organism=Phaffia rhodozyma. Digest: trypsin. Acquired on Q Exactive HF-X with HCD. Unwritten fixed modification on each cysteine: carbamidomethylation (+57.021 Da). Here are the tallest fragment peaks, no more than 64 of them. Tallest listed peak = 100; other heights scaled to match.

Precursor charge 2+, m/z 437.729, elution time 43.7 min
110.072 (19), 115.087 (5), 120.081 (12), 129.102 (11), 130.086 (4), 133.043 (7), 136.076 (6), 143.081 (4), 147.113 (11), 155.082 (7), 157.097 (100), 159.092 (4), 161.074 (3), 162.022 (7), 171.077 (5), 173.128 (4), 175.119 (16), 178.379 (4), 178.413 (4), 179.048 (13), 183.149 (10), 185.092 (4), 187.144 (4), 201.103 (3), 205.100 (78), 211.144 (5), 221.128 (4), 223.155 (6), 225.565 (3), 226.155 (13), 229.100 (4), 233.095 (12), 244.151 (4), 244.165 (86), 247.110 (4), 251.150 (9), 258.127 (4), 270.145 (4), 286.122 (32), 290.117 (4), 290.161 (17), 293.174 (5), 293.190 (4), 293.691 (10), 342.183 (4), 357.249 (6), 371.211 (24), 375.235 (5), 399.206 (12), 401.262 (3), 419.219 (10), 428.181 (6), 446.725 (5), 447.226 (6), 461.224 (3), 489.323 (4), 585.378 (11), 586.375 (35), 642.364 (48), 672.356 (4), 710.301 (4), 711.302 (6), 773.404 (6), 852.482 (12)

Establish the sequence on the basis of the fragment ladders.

Neutral mass 873.443 Da (precursor m/z 437.729, 2+).

y ions read from the C-terminal end; the starting point is water plus a proton (19.018):
y1 147.113: +128.095 = K
y2 244.165: +97.052 = P
y3 357.249: +113.084 = L/I
y(n) 642.364: +285.115 = a gap of unknown composition
y(n) 773.404: +131.040 = M
Whole peptide (MH+) minus the last y ion: 101.05 = T

The b ions, taken from the N-terminus, build up from a proton (1.007):
b2 233.095: +232.088 = a gap, perhaps M + T
b3 290.117: +57.022 = G

b 290.117 plus y 357.249 differs from the neutral mass plus two protons by 228.09 = a gap, perhaps D + L/I, or E + V, or M + P, or N + N

That gives TMG[228.09]LPK; these steps do not settle the rest. Mass does not tell L from I, so L stands for either.

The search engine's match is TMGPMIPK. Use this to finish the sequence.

228.09 = PM (calculated 228.093)
Total: 873.445 Da calculated, 873.443 Da from the precursor.

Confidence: 0.99
Assignments: y1 +K (147.113), y2 +P (244.165), y3 +I (357.249), y5^2+ +PM (293.174), y6 +G (642.364), y7 +M (773.404), b2 +TM (233.095), b3 +G (290.117), y1-H2O (129.102), y1-NH3 (130.086), y2-H2O (226.155), a2 (205.100), internal MGP (286.122), internal PMI (342.183), internal GPMI (399.206)